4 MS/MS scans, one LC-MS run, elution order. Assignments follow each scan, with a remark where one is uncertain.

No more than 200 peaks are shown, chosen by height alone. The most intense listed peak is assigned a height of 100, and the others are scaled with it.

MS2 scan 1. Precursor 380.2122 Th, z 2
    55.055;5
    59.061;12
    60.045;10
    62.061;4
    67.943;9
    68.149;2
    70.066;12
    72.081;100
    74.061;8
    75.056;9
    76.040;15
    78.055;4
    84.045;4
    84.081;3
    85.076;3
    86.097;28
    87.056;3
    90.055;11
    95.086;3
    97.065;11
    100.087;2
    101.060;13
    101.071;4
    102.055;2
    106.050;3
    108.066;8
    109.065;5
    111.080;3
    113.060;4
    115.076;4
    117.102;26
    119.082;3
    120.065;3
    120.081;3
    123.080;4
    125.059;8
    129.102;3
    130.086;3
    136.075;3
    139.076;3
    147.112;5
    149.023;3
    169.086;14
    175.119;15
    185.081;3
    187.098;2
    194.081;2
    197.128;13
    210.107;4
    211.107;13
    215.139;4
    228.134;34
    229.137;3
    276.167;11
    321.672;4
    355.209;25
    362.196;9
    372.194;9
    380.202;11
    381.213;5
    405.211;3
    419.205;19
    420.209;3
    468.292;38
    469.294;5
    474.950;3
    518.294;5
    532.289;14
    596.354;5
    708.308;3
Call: no peptide assigned

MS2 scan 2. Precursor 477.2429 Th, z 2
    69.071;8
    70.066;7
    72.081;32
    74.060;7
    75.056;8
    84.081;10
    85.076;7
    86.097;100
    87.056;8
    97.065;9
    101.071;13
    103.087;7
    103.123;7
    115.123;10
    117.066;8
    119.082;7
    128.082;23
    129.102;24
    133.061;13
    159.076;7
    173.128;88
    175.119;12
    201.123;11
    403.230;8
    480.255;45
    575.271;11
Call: no confident match

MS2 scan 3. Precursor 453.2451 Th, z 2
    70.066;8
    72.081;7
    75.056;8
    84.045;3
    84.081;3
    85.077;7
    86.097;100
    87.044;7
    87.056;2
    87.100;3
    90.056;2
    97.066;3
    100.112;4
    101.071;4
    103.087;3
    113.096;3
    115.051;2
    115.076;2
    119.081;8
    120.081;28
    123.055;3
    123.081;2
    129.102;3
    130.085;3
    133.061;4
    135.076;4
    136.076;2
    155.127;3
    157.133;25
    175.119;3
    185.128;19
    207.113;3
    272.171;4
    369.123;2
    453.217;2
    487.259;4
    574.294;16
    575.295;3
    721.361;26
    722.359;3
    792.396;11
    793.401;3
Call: no reliable match

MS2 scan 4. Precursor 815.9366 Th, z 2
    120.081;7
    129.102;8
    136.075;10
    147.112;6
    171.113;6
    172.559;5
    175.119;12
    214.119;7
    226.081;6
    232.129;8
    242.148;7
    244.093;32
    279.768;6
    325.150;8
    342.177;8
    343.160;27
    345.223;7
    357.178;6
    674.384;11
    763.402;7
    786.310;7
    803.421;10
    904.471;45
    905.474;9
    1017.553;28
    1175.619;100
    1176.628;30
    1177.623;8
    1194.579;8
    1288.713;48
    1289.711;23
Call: unknown

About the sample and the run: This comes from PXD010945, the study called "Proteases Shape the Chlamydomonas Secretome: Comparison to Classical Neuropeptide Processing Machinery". organism=Chlamydomonas reinhardtii. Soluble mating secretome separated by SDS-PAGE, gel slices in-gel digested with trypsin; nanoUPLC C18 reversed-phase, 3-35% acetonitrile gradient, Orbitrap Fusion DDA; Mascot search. The sample: material: soluble secretome of mating gametes; extract: SDS-PAGE gel slice, tryptic digest. The sample was digested using trypsin. Which instrument? Orbitrap Fusion.